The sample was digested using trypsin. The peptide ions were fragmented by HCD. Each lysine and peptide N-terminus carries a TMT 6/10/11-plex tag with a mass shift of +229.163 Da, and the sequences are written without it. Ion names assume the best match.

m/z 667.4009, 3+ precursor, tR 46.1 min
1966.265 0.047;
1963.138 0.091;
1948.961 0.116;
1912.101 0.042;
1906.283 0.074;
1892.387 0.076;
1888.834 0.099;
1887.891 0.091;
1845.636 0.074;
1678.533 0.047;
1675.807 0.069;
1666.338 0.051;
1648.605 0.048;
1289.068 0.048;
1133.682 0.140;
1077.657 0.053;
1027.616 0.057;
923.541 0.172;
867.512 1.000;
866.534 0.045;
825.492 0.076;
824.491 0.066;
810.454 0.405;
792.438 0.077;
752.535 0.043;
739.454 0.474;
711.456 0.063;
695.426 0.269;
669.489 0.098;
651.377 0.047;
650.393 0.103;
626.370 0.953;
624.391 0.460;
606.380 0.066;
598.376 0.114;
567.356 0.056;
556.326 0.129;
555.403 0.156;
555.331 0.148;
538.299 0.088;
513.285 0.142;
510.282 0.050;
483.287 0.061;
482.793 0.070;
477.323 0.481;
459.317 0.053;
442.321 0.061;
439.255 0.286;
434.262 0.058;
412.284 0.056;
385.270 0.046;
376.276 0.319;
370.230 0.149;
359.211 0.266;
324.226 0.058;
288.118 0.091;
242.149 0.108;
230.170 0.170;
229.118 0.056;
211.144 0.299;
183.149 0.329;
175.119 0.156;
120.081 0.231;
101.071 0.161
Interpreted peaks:
  376.276 y1
  477.323 y2
  624.391 y3
  695.426 y4
  810.454 y5
  923.541 y6
  1133.682 y8
  359.211 b1
  513.285 b3
  626.370 b4
  739.454 b5
  867.512 b6
  1077.657 b8
  459.317 y2-H2O
  606.380 y3-H2O
  792.438 y5-H2O
  598.376 a4
  711.456 a5
  183.149 internal PL-CO
  211.144 internal PL
  229.118 internal LD
  242.149 internal IQ
  324.226 internal PLL
  439.255 internal PLLD
  101.071 immonium Q
  120.081 immonium F
  230.170 cleaved tag
Peptide matches:
- EPGLIQPLLDAFTK (0.99)
Chemical formula: C88[13C]8H156N18[15N]2O25
Calculated monoisotopic mass: 1999.1760 Da
Mass error: +2.5 ppm
Bond coverage: 11 of 13
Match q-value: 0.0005
Precursor neutral mass: 1999.181 Da
Residues whose order the peaks leave open: P2-G3, P7-L8